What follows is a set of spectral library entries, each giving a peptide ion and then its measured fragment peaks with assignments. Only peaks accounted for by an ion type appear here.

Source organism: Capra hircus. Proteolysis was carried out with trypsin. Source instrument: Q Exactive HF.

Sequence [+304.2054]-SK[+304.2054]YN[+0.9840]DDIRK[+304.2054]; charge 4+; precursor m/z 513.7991
112.087, 8 "immonium R-NH3"
136.076, 13 "immonium Y"
304.214, 6 "y2^2"
360.753, 100 "y3^2"
392.244, 10 "b1"
412.773, 9 "b2^2"
451.314, 23 "y1"
475.782, 9 "y5^2"
551.820, 10 "b4^2"
590.382, 9 "y2-NH3"
666.849, 10 "b6^2"
Estimated confidence: very strong

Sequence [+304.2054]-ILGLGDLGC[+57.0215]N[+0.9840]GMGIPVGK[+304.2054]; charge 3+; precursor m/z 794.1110
104.053, 18 "immonium M"
133.043, 13 "immonium C(cam)"
143.118, 4 "internal LG-CO"
169.134, 39 "internal PV-CO"
171.113, 3 "internal LG"
189.069, 5 "internal GM"
197.128, 11 "internal PV"
218.060, 4 "internal GC[+57.0215]"
286.139, 5 "internal LGD"
305.209, 17 "intact tag"
333.085, 8 "internal GC[+57.0215]N[+0.9840]"
343.162, 4 "internal GLGD"
352.733, 21 "y4^2"
390.109, 4 "internal GC[+57.0215]N[+0.9840]G"
390.298, 9 "a1"
418.293, 61 "b1"
451.314, 10 "y1"
503.384, 4 "a2"
508.336, 62 "y2"
531.377, 31 "b2"
588.399, 24 "b3"
607.403, 20 "y3"
673.486, 7 "a4"
686.447, 4 "y4-H2O"
701.482, 21 "b4"
704.457, 100 "y4"
758.507, 9 "b5"
873.531, 56 "b6"
986.615, 19 "b7"
1043.637, 18 "b8"
1203.661, 7 "b9"
1318.694, 3 "b10"
1375.708, 6 "b11"
1563.785, 4 "b13"
Estimated confidence: very strong

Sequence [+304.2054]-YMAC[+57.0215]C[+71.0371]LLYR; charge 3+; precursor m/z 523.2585
104.053, 51 "immonium M"
112.087, 4 "immonium R-NH3"
133.043, 38 "immonium C(cam)"
136.076, 41 "immonium Y"
158.092, 8 "y1-NH3"
175.119, 37 "y1"
260.143, 15 "internal C[+71.0371]L-CO"
288.139, 10 "internal C[+71.0371]L"
307.089, 5 "internal C[+57.0215]C[+71.0371]-CO"
321.156, 18 "y2-NH3"
335.083, 6 "internal C[+57.0215]C[+71.0371]"
338.182, 22 "y2"
401.223, 6 "internal C[+71.0371]LL"
434.243, 5 "y3-NH3"
440.277, 27 "a1"
448.169, 6 "internal C[+57.0215]C[+71.0371]L"
451.260, 24 "y3"
468.272, 100 "b1"
564.350, 26 "y4"
571.318, 11 "a2"
599.313, 42 "b2"
642.358, 5 "a3"
670.351, 14 "b3"
738.397, 33 "y5"
898.429, 20 "y6"
969.463, 14 "y7"
Estimated confidence: strong

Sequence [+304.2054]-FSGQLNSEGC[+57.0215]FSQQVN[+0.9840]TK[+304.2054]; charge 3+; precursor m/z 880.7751
101.071, 32 "immonium Q"
102.055, 11 "immonium E"
133.043, 29 "immonium C(cam)"
200.140, 7 "internal LN-CO"
216.098, 25 "internal SQ"
218.060, 15 "internal GC[+57.0215]"
228.135, 9 "internal LN"
257.125, 10 "internal QQ"
424.283, 17 "a1"
451.315, 59 "y1"
452.275, 66 "b1"
539.311, 25 "b2"
552.362, 92 "y2"
596.331, 19 "b3"
667.387, 100 "y3"
724.389, 93 "b4"
766.457, 38 "y4"
809.480, 10 "a5"
837.479, 43 "b5"
877.495, 11 "y5-NH3"
894.521, 8 "y5"
951.516, 45 "b6"
1020.533, 11 "b7-H2O"
1038.552, 11 "b7"
1167.594, 20 "b8"
1224.609, 19 "b9"
1384.643, 9 "b10"
Estimated confidence: very strong

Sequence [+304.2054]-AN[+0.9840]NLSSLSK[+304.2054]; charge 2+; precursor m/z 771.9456
305.208, 25 "intact tag"
376.245, 65 "b1"
451.317, 22 "y1"
491.273, 100 "b2"
538.347, 20 "y2"
605.317, 32 "b3"
651.430, 8 "y3"
718.401, 8 "b4"
738.464, 10 "y4"
825.491, 14 "y5"
874.458, 9 "b6-H2O"
892.478, 11 "b6"
1052.628, 11 "y7"
1092.570, 7 "b8"
1167.643, 11 "y8"
Estimated confidence: very strong

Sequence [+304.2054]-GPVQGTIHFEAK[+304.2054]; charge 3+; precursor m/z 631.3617
101.071, 6 "immonium Q"
110.071, 100 "immonium H"
305.209, 8 "intact tag"
362.231, 27 "b1"
451.314, 13 "y1"
522.354, 9 "y2"
530.356, 9 "a3"
558.350, 15 "b3"
651.400, 9 "y3"
686.412, 9 "b4"
743.430, 9 "b5"
798.463, 15 "y4"
826.468, 11 "b6-H2O"
827.459, 3 "b6-NH3"
844.482, 15 "b6"
935.520, 6 "y5"
Estimated confidence: very strong